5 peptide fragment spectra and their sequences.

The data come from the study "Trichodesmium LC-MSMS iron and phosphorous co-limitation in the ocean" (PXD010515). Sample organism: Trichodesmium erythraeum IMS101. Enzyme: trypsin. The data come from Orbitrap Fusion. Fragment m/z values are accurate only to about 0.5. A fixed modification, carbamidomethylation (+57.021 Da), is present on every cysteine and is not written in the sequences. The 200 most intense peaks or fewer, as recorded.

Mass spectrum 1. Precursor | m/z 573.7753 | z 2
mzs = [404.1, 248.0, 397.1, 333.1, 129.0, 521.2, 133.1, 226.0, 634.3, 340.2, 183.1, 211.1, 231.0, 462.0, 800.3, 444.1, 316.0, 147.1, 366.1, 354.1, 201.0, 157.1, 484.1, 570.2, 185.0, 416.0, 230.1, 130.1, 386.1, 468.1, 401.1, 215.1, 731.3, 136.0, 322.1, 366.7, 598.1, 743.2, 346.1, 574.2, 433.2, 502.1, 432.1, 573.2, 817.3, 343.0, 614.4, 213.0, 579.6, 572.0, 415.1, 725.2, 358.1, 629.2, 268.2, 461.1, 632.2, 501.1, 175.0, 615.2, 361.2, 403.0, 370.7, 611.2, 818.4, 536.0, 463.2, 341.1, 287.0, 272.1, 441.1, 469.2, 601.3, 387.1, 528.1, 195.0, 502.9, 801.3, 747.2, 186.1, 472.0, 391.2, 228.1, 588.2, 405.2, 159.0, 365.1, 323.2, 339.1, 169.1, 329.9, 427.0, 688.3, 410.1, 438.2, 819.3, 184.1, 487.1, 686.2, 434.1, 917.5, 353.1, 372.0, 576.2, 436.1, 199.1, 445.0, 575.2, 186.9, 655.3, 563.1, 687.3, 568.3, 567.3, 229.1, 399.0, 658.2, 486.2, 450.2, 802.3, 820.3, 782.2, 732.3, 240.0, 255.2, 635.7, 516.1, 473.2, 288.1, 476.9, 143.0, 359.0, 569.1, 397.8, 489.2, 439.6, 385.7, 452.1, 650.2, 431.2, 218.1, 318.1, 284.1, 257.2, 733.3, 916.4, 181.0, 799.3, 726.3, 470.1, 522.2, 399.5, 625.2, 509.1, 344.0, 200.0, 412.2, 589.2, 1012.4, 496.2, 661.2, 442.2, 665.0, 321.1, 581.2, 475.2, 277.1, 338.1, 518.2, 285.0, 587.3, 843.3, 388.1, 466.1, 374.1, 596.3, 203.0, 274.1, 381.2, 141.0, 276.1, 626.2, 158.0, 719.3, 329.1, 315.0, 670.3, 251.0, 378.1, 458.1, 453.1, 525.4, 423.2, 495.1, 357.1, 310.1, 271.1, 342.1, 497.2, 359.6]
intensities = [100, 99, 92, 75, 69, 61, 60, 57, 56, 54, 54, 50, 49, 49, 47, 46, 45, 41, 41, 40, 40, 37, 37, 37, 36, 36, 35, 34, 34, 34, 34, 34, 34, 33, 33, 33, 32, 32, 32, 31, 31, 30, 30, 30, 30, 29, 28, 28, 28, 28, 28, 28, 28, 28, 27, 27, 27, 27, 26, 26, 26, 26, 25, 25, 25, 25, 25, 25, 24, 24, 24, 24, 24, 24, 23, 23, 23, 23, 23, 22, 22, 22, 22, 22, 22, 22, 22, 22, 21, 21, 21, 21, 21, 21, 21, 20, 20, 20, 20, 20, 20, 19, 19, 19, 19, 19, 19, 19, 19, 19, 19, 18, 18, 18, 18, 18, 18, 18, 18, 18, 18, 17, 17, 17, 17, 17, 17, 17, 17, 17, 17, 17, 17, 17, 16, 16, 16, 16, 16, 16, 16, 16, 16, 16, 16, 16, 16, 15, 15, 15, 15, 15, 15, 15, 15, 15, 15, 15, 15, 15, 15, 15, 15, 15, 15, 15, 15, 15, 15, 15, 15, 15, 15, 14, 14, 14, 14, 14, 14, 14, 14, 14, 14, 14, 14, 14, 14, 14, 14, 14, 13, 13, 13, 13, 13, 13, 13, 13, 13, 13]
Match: QGFAPIEGVDN (0.99)
Observed mass: 1145.536 Da; Order taken from the database: Q1-F3, I6-G8
Labelled peaks:
* 133.1 = y1
* 248.0 = y2
* 743.2 = y7
* 333.1 = b3
* 501.1 = b5
* 800.3 = b8
* 315.0 = b3-H2O
* 316.0 = b3-NH3
* 404.1 = y4 or b4
* 725.2 = b7-H2O or y7-H2O
* 801.3 = b8 iso1

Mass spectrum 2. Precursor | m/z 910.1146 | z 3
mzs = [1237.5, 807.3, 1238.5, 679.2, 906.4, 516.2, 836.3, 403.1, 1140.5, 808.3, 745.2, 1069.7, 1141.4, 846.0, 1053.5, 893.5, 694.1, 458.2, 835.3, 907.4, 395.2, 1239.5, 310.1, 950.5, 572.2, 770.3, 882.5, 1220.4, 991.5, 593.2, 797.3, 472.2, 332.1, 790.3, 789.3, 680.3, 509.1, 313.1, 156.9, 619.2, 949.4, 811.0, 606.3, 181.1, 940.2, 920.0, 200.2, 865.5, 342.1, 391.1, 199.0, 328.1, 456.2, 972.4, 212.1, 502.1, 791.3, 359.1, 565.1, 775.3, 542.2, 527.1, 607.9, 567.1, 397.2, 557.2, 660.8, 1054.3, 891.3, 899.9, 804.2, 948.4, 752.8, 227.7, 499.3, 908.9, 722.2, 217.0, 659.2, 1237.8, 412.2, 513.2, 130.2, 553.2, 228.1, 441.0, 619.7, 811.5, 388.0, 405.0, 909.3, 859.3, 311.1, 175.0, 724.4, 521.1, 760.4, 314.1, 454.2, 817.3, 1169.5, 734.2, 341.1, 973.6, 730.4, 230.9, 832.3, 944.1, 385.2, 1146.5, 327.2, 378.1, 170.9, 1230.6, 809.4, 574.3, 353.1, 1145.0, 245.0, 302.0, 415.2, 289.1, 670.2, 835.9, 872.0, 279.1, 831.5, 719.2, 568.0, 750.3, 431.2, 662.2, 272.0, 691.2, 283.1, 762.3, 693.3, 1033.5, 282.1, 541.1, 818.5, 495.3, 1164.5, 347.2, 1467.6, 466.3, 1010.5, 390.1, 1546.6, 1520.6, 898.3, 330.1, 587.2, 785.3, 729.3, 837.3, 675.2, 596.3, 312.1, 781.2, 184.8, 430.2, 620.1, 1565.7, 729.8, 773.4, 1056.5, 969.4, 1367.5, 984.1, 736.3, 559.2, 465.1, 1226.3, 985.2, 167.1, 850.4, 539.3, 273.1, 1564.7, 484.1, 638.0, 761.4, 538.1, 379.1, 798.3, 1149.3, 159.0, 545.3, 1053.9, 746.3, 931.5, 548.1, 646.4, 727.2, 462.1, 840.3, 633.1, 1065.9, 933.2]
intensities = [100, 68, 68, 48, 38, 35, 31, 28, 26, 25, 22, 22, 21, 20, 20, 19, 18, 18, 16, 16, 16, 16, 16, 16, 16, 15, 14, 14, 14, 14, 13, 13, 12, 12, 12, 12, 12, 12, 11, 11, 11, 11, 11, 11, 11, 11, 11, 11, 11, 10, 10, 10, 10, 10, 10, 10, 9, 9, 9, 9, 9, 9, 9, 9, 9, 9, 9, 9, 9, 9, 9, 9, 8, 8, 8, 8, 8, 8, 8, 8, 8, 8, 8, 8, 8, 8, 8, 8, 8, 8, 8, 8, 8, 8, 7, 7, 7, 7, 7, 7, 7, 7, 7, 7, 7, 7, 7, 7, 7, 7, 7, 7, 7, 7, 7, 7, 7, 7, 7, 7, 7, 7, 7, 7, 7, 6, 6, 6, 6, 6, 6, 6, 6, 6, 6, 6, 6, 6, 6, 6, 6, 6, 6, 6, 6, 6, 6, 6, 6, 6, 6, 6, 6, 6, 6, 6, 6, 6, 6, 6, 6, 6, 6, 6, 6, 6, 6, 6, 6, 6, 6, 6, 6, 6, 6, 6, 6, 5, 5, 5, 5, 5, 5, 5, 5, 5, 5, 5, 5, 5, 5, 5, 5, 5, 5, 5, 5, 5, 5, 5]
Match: IGGIMVYDVSEPTEPSFVQYINNR (0.98)
Observed mass: 2727.322 Da; Order taken from the database: I1-G3, V6-V9, S10-E11, T13-E14
Labelled peaks:
* 175.0 = y1
* 289.1 = y2
* 403.1 = y3
* 516.2 = y4
* 679.2 = y5
* 807.3 = y6
* 906.4 = y7
* 1053.5 = y8
* 1140.5 = y9
* 1237.5 = y10
* 619.2 = y10²⁺
* 1467.6 = y12
* 1564.7 = y13
* 891.3 = y15²⁺
* 228.1 = b3
* 341.1 = b4
* 472.2 = b5
* 948.4 = b9
* 1164.5 = b11
* 789.3 = y6-H2O
* 790.3 = y6-NH3
* 553.2 = b6-H2O
* 1146.5 = b11-H2O
* 313.1 = a4
* 1220.4 = b22²⁺ or y10-NH3
* 680.3 = y5 iso1
* 808.3 = y6 iso1
* 907.4 = y7 iso1
* 1141.4 = y9 iso1
* 1565.7 = y13 iso1

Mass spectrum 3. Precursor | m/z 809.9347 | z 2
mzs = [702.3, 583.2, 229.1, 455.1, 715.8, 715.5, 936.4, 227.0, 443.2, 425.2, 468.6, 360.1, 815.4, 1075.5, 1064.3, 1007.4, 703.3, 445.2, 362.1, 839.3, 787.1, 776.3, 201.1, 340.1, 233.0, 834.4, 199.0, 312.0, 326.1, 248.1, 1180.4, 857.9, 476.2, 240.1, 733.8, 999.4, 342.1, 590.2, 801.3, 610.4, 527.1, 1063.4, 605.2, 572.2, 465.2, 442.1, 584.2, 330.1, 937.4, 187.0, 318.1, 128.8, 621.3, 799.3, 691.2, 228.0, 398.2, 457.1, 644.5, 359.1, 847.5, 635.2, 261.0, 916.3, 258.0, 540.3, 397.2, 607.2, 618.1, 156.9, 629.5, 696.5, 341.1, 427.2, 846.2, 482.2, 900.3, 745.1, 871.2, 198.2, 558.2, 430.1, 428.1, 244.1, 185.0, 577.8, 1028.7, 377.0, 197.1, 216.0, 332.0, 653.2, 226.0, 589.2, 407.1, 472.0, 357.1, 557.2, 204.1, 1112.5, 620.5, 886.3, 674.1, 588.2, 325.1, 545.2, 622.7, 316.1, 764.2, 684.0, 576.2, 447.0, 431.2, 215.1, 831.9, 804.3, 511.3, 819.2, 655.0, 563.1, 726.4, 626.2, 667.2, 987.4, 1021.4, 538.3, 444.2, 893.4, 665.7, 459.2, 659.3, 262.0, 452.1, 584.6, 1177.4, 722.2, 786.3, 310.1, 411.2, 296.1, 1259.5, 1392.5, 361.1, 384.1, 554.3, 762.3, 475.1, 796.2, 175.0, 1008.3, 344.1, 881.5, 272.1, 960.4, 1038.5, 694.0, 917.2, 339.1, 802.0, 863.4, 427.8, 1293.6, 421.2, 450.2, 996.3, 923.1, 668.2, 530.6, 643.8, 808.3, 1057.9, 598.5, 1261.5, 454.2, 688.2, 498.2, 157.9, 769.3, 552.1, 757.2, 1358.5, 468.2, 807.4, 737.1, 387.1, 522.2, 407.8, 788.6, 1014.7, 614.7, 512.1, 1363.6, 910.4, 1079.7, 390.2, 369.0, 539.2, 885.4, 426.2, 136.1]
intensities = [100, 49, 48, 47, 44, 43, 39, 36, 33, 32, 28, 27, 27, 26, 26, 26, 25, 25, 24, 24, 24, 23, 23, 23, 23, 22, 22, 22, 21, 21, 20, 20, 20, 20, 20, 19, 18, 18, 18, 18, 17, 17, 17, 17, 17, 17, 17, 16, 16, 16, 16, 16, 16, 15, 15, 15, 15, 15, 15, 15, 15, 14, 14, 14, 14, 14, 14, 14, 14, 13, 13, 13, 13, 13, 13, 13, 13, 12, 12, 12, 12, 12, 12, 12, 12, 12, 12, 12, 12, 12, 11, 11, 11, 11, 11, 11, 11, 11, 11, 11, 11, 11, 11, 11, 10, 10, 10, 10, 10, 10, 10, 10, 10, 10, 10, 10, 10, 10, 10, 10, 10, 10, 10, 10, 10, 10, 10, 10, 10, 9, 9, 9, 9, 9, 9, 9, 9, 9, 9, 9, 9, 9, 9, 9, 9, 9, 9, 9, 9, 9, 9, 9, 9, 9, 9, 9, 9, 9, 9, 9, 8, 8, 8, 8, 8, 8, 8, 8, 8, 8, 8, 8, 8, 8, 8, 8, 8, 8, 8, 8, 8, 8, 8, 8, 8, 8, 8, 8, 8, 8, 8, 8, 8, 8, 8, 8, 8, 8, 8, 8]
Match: IDLTLM(ox)TIPEVEKT (0.99)
Observed mass: 1617.855 Da; Order taken from the database: I1-D2, V11-E12, K13-T14
Labelled peaks:
* 248.1 = y2
* 476.2 = y4
* 605.2 = y5
* 702.3 = y6
* 815.4 = y7
* 1063.4 = y9
* 229.1 = b2
* 342.1 = b3
* 443.2 = b4
* 703.3 = b6
* 804.3 = b7
* 1014.7 = b9
* 359.1 = y3-H2O
* 360.1 = y3-NH3
* 425.2 = b4-H2O
* 538.3 = b5-H2O
* 786.3 = b7-H2O
* 201.1 = a2
* 361.1 = y3-NH3 iso1
* 444.2 = b4 iso1

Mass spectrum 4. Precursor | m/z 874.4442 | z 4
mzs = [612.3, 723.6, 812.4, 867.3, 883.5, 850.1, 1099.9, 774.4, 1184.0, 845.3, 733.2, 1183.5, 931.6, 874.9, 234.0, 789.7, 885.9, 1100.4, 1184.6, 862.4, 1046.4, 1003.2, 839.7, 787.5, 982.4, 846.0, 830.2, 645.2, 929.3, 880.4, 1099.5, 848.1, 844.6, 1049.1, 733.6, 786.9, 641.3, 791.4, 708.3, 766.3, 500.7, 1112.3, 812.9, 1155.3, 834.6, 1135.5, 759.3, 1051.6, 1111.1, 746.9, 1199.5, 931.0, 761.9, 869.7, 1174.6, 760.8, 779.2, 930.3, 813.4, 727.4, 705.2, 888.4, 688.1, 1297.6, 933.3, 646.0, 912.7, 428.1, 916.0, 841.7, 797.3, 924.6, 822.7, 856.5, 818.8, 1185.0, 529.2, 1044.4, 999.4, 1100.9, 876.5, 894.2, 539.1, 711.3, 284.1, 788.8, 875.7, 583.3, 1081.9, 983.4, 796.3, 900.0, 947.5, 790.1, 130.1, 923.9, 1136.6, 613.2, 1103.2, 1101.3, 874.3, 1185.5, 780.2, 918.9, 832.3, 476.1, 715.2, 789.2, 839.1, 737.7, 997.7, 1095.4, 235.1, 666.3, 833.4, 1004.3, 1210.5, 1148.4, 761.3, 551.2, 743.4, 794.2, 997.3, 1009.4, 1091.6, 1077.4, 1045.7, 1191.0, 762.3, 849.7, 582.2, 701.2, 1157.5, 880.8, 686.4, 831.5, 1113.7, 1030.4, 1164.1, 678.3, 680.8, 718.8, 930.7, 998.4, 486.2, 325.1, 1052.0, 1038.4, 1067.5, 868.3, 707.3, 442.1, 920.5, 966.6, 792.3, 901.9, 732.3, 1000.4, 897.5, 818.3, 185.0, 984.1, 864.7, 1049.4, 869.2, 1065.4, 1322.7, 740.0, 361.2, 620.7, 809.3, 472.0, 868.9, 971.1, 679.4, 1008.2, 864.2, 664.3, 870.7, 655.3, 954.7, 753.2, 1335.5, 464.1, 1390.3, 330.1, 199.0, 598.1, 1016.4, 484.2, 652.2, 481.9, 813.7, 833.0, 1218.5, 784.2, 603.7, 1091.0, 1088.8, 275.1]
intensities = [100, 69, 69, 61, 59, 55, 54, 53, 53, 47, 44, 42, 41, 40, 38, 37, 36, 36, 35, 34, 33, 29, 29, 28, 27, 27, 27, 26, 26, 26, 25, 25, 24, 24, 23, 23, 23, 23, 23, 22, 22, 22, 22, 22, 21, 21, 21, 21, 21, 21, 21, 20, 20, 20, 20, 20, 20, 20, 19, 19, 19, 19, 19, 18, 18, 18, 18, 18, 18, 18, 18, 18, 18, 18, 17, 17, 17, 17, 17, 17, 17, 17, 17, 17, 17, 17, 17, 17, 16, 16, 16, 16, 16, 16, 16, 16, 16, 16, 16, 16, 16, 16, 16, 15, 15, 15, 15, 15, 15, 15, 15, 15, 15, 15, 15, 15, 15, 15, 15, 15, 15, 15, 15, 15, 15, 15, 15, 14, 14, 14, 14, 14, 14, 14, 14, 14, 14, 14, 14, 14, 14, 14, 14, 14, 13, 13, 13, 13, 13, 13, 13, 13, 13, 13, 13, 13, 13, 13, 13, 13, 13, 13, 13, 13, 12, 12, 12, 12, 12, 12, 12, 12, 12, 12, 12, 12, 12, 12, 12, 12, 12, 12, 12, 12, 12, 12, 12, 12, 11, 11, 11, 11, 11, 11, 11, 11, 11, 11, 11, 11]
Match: VPGETNTDDLSPAPHATTRPDIPLHALAMLESK (0.99)
Observed mass: 3493.748 Da; Order taken from the database: V1-P2, G3-T5, N6-D9, L10-S11, P12-A13, P14-D21, I22-L24, A28-M29, L30-E31, S32-K33
Labelled peaks:
* 234.0 = y2
* 476.1 = y4
* 678.3 = y6
* 791.4 = y7
* 862.4 = y8
* 999.4 = y9
* 1322.7 = y12
* 1099.9 = y20²⁺
* 1184.0 = y22²⁺
* 789.7 = y22³⁺
* 1100.4 = y31³⁺
* 484.2 = b5
* 929.3 = b9
* 1297.6 = b13
* 792.3 = y7 iso1
* 930.3 = b9 iso1
* 1000.4 = y9 iso1

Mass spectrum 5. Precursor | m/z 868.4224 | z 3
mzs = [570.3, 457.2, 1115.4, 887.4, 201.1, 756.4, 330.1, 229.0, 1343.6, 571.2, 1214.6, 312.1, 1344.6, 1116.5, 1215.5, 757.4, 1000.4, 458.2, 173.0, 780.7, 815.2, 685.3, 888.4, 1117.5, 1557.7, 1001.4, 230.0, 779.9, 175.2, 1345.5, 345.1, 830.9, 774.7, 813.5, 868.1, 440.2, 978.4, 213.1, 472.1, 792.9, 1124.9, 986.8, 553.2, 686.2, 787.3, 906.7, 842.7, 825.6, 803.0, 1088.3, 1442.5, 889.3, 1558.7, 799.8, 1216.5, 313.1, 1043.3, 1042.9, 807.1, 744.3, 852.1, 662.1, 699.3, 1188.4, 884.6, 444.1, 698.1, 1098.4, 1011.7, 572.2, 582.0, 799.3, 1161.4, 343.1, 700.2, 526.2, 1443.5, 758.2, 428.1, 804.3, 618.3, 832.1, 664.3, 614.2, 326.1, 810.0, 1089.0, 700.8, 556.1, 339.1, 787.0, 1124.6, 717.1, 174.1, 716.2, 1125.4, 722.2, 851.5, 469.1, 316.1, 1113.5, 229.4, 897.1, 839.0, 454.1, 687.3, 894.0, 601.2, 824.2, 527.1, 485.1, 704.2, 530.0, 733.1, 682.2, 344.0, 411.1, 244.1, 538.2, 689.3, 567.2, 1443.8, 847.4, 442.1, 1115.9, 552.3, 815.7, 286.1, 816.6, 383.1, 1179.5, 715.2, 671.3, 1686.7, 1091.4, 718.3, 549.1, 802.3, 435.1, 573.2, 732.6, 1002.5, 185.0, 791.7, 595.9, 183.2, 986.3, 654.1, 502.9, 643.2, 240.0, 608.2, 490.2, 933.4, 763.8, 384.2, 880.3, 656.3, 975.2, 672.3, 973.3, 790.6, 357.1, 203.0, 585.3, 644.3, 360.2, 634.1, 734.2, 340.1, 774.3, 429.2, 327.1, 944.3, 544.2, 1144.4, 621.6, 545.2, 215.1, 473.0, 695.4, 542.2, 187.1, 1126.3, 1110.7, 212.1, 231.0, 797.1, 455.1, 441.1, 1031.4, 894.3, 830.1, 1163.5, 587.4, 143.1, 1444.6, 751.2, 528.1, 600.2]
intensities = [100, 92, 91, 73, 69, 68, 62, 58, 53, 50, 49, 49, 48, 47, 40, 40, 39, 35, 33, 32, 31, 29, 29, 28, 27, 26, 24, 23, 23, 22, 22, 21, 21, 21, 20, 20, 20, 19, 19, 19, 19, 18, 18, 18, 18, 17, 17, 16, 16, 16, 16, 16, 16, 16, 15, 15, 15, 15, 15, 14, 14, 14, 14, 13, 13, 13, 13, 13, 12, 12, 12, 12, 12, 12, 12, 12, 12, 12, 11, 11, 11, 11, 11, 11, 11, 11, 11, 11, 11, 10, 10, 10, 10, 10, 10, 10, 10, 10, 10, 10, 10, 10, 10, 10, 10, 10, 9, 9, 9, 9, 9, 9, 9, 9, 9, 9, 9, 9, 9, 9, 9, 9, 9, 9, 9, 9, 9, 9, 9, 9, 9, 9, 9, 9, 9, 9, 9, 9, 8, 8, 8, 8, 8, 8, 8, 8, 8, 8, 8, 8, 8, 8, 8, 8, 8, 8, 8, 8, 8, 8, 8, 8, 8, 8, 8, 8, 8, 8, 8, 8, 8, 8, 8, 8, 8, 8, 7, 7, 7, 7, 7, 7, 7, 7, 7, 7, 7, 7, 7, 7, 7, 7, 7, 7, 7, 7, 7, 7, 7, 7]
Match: VETVDDGTTQDVEVDLMADLPGKR (0.99)
Observed mass: 2602.245 Da; Order taken from the database: V1-E2, D6-G7, T9-Q10, G22-K23
Labelled peaks:
* 175.2 = y1
* 360.2 = y3
* 457.2 = y4
* 570.3 = y5
* 685.3 = y6
* 756.4 = y7
* 887.4 = y8
* 1000.4 = y9
* 1115.4 = y10
* 1214.6 = y11
* 1343.6 = y12
* 1557.7 = y14
* 894.0 = y16²⁺
* 229.0 = b2
* 330.1 = b3
* 429.2 = b4
* 544.2 = b5
* 716.2 = b7
* 1161.4 = b11
* 695.4 = b13²⁺
* 802.3 = b15²⁺
* 440.2 = y4-NH3
* 552.3 = y5-H2O
* 312.1 = b3-H2O
* 526.2 = b5-H2O
* 799.3 = b8-H2O
* 1144.4 = b11-NH3
* 201.1 = a2
* 286.1 = y2-NH3 or y5²⁺
* 343.1 = y3-NH3 or y6²⁺
* 441.1 = y4-NH3 iso1
* 458.2 = y4 iso1
* 571.2 = y5 iso1
* 757.4 = y7 iso1
* 888.4 = y8 iso1
* 1001.4 = y9 iso1
* 1215.5 = y11 iso1
* 1344.6 = y12 iso1
* 1558.7 = y14 iso1